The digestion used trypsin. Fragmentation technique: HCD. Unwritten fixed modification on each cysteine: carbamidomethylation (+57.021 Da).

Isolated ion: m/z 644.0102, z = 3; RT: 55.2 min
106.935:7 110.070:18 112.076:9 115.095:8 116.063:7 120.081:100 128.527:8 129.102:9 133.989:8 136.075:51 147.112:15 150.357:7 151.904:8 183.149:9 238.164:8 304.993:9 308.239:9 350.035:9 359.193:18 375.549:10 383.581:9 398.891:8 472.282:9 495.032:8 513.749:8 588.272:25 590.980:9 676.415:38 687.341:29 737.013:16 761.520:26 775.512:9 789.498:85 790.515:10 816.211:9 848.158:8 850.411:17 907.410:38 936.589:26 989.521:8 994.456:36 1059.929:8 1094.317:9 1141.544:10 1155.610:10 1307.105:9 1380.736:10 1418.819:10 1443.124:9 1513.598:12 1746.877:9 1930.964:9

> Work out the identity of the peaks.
{"y1": 147.112, "y3": 359.193, "y5": 588.272, "y6": 687.341, "y8": 907.410, "y9": 994.456, "b6": 676.415, "b7": 789.498, "y1-H2O": 129.102, "a1": 112.076, "immonium F": 120.081, "immonium Y": 136.075}

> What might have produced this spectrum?
[+42.0106]-PIRPIGIFSGYVDNPDK
Conf.: very high, 99%

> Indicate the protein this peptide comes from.
Acyl-coenzyme A synthetase ACSM2A, mitochondrial (ACSM2A, Q08AH3), residues 416 to 432.

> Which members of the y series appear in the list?
y1, y3, y5, y6, y8 and y9.

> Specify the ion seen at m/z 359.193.
For m/z 359.193, the assignment is y3: the last 3 residues (PDK), charge 1+.

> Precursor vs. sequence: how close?
With a calculated m/z of 644.0071, the error comes to +4.7 ppm.